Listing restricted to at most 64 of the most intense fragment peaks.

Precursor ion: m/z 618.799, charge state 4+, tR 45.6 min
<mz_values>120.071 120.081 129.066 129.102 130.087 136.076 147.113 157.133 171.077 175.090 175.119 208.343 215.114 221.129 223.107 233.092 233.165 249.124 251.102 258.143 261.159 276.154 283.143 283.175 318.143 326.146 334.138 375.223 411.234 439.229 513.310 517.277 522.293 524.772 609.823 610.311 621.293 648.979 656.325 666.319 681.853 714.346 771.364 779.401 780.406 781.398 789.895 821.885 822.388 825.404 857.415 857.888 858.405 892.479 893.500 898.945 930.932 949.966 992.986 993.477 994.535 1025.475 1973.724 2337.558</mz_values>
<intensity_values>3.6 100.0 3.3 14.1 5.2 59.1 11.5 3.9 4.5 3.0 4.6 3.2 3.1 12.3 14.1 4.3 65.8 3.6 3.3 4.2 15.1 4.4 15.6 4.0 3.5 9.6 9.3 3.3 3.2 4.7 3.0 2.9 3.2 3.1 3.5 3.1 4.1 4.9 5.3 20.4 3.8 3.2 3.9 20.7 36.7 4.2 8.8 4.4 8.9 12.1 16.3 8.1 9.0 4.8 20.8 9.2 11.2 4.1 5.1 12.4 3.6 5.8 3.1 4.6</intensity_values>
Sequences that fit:
  LFYSTFATDDRKEGM[Oxidation]TAFVEK - 0.90
Mods: oxidation on M15
Molecular formula: C111H166N26O36S
Calculated mass: 2471.1679 Da
Intensity explained: 58%
Protein match: Enoyl-CoA hydratase, mitochondrial (ECHS1, P30084)
Residues: 262-282
Organism: Homo sapiens
Precursor neutral mass: 2471.167 Da
Stretches of unproven order: L1-F2, Y3-T5, D9-A17
Annotation:
  147.113 y1
  276.154 y2
  375.223 y3
  522.293 y4
  771.364 y13^2
  821.885 y14^2
  857.415 y15^2
  930.932 y16^2
  261.159 b2
  129.102 y1-18
  130.087 y1-17
  258.143 y2-18
  789.895 y14-64^2
  825.404 y15-64^2
  898.945 y16-64^2
  714.346 b12-18^2
  233.165 a2
  221.129 internal TF-28
  223.107 internal YS-28
  233.092 internal YS-18
  249.124 internal TF
  251.102 internal YS
  120.081 immonium F
  136.076 immonium Y

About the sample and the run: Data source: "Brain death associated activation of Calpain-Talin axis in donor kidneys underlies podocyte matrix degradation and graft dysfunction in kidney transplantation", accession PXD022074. Organism(s): Homo sapiens. Sample details: run type: fraction series; material: kidney cortex biopsy, pooled; fraction: gel slice 18. Digest: trypsin. The mass spectrometer used for acquisition was Q Exactive HF.